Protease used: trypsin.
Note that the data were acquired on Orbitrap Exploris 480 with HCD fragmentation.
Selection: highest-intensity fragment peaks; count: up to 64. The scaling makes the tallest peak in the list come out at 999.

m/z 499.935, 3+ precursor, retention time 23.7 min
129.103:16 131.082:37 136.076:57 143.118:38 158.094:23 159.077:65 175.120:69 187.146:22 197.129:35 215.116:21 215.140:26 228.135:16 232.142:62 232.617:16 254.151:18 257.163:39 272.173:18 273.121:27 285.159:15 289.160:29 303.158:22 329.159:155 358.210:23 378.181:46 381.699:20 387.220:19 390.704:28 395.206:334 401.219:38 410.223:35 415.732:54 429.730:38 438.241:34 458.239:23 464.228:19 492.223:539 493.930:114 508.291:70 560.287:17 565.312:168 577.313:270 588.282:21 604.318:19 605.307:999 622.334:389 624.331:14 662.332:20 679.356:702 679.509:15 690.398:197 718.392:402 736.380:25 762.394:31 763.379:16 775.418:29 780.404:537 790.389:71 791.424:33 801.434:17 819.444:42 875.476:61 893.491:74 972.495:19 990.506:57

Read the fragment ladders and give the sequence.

The precursor ion at m/z 499.935 carries charge 3+, so its neutral mass is 1496.783 Da.

y ions read from the C-terminal end; the starting point is water plus a proton (19.018):
y1 175.120: +156.102 = R
y2 232.142: +57.022 = G
y3 395.206: +163.064 = Y
y4 508.291: +113.085 = L/I
y5 565.312: +57.021 = G
y6 622.334: +57.022 = G
y7 679.356: +57.022 = G
y8 780.404: +101.048 = T
y9 893.491: +113.087 = L/I
Last y -> MH+ (whole peptide): 604.30 = unidentified residues

Take a proton (1.007) as the start and read the b series from the N-terminus:
b 329.159: +328.152 = unidentified residues
b 492.223: +163.064 = Y
b 605.307: +113.084 = L/I
b 718.392: +113.085 = L/I
b 819.444: +101.052 = T
b 990.506: +171.062 = maybe G + N; order not shown

Together the steps give {328.152}YLLTGGGLYGR, with each open stretch written as its mass. Each L may be isoleucine.

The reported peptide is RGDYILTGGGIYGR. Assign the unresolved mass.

328.152 Da is RGD, whose residues add up to 328.150.
The whole peptide comes to 1496.774 Da, against 1496.783 measured.

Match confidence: 0.99
Fragment matches:
y1 +R 175.120
y2 +G 232.142
y3 +Y 395.206
y4 +I 508.291
y5 +G 565.312
y6 +G 622.334
y7 +G 679.356
y8 +T 780.404
y8^2 390.704
y9 +L 893.491
b3 +RGD 329.159
b4 +Y 492.223
b5 +I 605.307
b5^2 303.158
b6 +L 718.392
b7 +T 819.444
b7^2 410.223
b10 +GGG 990.506
y1-17 158.094
y2-17 215.116
y3-17 378.181
y8-18 762.394
y8-17 763.379
y8-18^2 381.699
y9-18 875.476
y9-18^2 438.241
b5-17 588.282
b7-18 801.434
b7-18^2 401.219
b8-18^2 429.730
b9-18^2 458.239
b10-18 972.495
a4 464.228
a5 577.313
a6 690.398
parent-18^3 493.930
internal-TG-28 131.082
internal-TG 159.077
internal-LT-28 187.146
internal-LT-18 197.129
internal-LT 215.140
internal-GGI 228.135
internal-TGGG 273.121
internal-GGGI 285.159
Imm-Y 136.076